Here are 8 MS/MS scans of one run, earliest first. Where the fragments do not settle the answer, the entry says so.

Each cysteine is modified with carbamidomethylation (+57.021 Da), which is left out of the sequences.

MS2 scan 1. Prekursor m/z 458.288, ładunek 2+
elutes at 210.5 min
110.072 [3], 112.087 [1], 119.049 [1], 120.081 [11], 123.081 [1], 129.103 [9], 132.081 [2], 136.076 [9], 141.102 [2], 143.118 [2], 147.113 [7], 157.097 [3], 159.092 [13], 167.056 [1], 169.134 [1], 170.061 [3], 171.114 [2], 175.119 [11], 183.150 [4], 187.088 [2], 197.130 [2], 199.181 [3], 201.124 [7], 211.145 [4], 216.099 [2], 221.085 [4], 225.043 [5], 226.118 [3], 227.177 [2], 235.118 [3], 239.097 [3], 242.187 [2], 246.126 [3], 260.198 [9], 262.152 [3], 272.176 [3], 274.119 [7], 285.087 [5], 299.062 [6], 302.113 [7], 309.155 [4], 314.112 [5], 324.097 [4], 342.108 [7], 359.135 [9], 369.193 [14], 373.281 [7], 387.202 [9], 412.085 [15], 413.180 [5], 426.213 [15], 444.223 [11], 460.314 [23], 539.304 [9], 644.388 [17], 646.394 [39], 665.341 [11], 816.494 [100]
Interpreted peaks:
ion	m/z
y1	147.113
y2	260.198
y3	373.281
y4	460.314
y5	646.394
y7	816.494
b2	157.097
a2	129.103
a3	242.187
int. GL-28	143.118
int. GL	171.114
int. IL-28	199.181
int. SI	201.124
int. IL	227.177
int. WS-28	246.126
int. WS	274.119
int. LWS-18	369.193
int. LWS	387.202
int. GLWS	444.223
immonium W	159.092
Leading candidate: VGLWSILK [99%]
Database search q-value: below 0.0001; Measured neutral mass: 914.561 Da

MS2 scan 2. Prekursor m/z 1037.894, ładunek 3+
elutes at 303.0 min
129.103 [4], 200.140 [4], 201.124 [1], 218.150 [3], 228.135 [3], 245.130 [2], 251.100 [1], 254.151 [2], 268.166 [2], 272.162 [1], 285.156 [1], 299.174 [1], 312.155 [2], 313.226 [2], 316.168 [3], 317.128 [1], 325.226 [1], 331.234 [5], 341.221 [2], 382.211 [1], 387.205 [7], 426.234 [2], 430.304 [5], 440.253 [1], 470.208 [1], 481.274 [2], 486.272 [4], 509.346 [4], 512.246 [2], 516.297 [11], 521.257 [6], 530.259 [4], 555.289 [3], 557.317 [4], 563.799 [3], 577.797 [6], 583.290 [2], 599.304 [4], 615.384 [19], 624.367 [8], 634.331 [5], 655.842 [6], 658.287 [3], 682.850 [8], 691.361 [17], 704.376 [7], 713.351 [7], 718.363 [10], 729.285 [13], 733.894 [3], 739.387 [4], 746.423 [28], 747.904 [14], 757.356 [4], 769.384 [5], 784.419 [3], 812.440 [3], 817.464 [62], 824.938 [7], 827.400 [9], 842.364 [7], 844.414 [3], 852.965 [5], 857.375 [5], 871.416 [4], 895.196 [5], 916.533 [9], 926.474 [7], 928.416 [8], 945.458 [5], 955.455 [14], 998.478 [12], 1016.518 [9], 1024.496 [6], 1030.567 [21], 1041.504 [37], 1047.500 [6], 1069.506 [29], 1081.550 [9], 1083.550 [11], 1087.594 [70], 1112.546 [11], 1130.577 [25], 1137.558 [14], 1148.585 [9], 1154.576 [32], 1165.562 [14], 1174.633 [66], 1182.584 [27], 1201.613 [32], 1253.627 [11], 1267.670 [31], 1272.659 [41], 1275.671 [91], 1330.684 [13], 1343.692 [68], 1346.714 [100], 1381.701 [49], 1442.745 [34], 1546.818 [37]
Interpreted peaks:
ion	m/z
y2	218.150
y3	331.234
y4	430.304
y6	615.384
y7	746.423
y8	817.464
y9	916.533
y10	1030.567
y11	1087.594
y12	1174.633
y13	1275.671
y14	1346.714
y16	1546.818
b3	313.226
b5	509.346
b6	624.367
b8	812.440
b9	926.474
b10	1041.504
b10(2+)	521.257
b11	1154.576
b11(2+)	577.797
b12	1267.670
b12(2+)	634.331
b13	1381.701
b13(2+)	691.361
b14(2+)	747.904
y1-18	129.103
y2-18	200.140
y2-17	201.124
b10-17	1024.496
b10-18(2+)	512.246
b11-17	1137.558
b13-17(2+)	682.850
b14-17(2+)	739.387
b16-18(2+)	824.938
int. LN	228.135
int. ATV-18	254.151
int. ATV	272.162
int. NVA	285.156
int. NIA	299.174
int. PVD	312.155
int. MGQ	317.128
int. KPV	325.226
int. LLN	341.221
int. KPVD	440.253
Leading candidate: LAKPVDGMNDLLNIATVATSGNVAMGQVIAK [99%]
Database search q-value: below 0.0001; Measured neutral mass: 3110.660 Da

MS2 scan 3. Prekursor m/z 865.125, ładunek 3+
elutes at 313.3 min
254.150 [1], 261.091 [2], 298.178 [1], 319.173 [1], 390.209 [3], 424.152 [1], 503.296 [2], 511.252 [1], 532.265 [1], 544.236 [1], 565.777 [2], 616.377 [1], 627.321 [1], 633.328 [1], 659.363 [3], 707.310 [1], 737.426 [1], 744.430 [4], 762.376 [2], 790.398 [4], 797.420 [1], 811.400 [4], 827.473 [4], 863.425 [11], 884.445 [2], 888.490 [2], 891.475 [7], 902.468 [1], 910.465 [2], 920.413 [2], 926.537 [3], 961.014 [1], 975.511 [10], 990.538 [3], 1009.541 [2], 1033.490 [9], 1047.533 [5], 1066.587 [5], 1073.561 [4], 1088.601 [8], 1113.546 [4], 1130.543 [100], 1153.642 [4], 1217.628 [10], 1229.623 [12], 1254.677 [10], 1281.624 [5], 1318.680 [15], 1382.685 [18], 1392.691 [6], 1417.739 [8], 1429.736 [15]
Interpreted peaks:
ion	m/z
y3	319.173
y4	390.209
y5	503.296
y6	616.377
y7	744.430
y8	891.475
y9	990.538
y12	1281.624
y13	1382.685
b9	902.468
y8-64	827.473
y9-64	926.537
y12-64	1217.628
y13-64	1318.680
y14-64	1417.739
b3-18	254.150
b6-18	627.321
b8-18	797.420
b9-18	884.445
Leading candidate: GTLMELGISPIVTSGM[Oxidation]VM[Oxidation]QLLAGSR [90%]
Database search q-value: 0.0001; Measured neutral mass: 2592.353 Da

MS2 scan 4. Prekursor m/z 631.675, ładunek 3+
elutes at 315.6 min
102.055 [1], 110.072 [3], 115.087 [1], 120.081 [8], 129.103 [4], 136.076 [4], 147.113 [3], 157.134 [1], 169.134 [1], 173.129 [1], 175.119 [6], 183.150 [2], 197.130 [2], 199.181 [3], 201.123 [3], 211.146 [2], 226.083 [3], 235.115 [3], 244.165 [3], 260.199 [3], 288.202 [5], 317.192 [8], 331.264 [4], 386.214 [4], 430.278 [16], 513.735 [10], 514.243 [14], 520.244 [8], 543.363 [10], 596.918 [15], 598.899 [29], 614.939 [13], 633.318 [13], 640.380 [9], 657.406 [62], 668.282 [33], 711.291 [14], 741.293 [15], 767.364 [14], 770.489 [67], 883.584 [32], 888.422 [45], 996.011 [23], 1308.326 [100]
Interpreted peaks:
ion	m/z
y1	175.119
y3	317.192
y4	430.278
y5	543.363
y6	657.406
y7	770.489
y8	883.584
b7	711.291
y6-17	640.380
b2-18	226.083
a1	102.055
Leading candidate: ENPPSEGAEVLLNLLAAR [90%]
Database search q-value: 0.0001; Measured neutral mass: 1892.003 Da

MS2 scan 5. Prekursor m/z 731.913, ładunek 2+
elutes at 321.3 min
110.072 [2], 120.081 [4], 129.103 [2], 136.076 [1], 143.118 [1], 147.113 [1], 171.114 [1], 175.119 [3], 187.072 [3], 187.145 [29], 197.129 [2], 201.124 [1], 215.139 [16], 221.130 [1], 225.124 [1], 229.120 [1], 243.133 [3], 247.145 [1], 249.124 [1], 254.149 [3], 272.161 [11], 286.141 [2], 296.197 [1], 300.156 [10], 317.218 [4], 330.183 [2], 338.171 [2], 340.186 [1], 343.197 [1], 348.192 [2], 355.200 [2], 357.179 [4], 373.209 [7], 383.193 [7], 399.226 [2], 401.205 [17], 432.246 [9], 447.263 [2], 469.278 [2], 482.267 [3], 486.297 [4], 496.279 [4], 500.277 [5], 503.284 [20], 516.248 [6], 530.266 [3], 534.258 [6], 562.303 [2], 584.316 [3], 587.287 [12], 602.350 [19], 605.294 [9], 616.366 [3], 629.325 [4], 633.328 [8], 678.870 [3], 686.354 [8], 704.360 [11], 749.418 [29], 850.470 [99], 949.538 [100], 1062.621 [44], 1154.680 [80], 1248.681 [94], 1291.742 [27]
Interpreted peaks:
ion	m/z
y1	147.113
y3	317.218
y4	432.246
y5	503.284
y6	602.350
y7	749.418
y8	850.470
y9	949.538
y10	1062.621
y12	1248.681
b2	215.139
b3	272.161
b4	401.205
y1-18	129.103
b2-18	197.129
b3-18	254.149
b4-18	383.193
b5-18	496.279
a2	187.145
a4	373.209
int. LG-28	143.118
int. LG	171.114
int. GE	187.072
int. VT	201.124
int. TF-28	221.130
int. EI-18	225.124
int. EI	243.133
int. FV	247.145
int. TF	249.124
int. VAD	286.141
int. LGE	300.156
int. VTF-18	330.183
int. VTF	348.192
int. VADA	357.179
int. GEIV	399.226
int. VTFV	447.263
immonium F	120.081
Leading candidate: TLGEIVTFVADAVK [99%]
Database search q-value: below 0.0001; Measured neutral mass: 1461.811 Da

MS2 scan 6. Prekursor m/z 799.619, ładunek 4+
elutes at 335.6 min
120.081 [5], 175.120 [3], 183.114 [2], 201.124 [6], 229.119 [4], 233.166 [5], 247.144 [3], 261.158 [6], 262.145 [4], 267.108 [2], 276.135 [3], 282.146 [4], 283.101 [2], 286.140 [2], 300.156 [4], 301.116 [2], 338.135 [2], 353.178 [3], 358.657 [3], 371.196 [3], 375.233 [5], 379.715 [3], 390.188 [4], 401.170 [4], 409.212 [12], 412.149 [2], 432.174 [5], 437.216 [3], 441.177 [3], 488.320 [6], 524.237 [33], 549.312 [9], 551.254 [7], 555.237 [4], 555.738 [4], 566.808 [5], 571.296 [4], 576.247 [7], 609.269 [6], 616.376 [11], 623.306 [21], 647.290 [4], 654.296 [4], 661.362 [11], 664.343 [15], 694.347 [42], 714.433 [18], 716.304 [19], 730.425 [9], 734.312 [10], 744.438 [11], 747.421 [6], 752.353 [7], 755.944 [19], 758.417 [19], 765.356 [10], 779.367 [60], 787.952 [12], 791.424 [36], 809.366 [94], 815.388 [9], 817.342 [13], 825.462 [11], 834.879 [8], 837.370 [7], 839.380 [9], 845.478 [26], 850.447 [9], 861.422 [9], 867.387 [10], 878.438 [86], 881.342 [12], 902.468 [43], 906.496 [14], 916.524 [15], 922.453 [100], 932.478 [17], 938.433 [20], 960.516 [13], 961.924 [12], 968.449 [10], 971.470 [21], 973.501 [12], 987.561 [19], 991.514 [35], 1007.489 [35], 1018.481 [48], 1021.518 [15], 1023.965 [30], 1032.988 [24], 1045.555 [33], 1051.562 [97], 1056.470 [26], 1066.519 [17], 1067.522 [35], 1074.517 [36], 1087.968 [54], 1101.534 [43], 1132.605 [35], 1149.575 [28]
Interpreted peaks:
ion	m/z
y2	262.145
y3	409.212
y4	524.237
y5	623.306
y6	694.347
y7	809.366
y8	922.453
y9	1021.518
y10	1149.575
y14(2+)	815.388
y20(2+)	1101.534
b2	276.135
b5	576.247
b6	647.290
b7	734.312
b8	881.342
b8(2+)	441.177
b10(2+)	555.237
b20(2+)	1087.968
b7-18	716.304
b7-18(2+)	358.657
b8-18(2+)	432.174
int. DAV	286.140
int. LDA	300.156
int. GQD	301.116
int. DAVD	401.170
int. AVEH	437.216
immonium F	120.081
b10(2+) iso1	555.738
Leading candidate: M[Oxidation]KGQDASM[Oxidation]LDASAVEHEVDQVLDAVDFDK [99%]
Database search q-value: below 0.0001; Measured neutral mass: 3194.447 Da

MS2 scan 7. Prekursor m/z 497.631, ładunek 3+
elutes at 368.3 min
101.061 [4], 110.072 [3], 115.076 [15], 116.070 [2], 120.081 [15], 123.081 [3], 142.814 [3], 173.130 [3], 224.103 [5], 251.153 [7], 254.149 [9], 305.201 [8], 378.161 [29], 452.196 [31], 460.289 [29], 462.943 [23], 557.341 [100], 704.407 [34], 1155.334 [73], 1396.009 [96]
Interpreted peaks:
ion	m/z
y4	460.289
y5	557.341
y6	704.407
b3-18	254.149
immonium F	120.081
Leading candidate: ALSLAAFLFPLATR [60%]
Measured neutral mass: 1489.871 Da

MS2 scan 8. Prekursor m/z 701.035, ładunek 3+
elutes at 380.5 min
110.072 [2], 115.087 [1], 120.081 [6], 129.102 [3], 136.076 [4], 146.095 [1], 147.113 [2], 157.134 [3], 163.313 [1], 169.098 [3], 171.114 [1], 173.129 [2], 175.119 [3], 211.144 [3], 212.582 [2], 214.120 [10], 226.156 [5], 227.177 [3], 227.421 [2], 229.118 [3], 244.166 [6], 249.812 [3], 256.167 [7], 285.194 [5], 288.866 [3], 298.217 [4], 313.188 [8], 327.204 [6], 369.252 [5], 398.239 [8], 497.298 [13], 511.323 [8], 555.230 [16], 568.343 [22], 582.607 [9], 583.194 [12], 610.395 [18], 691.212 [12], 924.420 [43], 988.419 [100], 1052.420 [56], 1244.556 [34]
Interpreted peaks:
ion	m/z
y1	147.113
y4	555.230
y9	1052.420
b3	214.120
b4	313.188
b7	568.343
y1-18	129.102
y9-64	988.419
a2	115.087
a4	285.194
int. IAA	256.167
int. IAAI	369.252
immonium Y	136.076
Leading candidate: AAAVIAAILAALGGGYYM[Oxidation]M[Oxidation]NK [90%]
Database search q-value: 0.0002; Measured neutral mass: 2100.083 Da

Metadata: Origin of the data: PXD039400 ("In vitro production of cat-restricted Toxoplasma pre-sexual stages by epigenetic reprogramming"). Species listed for the study: Homo sapiens and Toxoplasma gondii RH. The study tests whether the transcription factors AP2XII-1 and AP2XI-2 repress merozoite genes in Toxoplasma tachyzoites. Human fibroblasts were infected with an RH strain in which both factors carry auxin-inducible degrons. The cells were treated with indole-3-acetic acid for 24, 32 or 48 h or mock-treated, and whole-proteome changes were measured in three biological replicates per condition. Sample details: strain: RH AP2XII-1 mAID / AP2XI-2 mAID; material: infected human foreskin fibroblast cells; genotype: AP2XII-1 and AP2XI-2 conditional double knockdown (auxin-inducible degron); treatment: indole-3-acetic acid (AP2 depletion); time: 48 h; medium: DMEM with 10% fetal bovine serum. enzyme=trypsin. Data were collected on Q Exactive HF.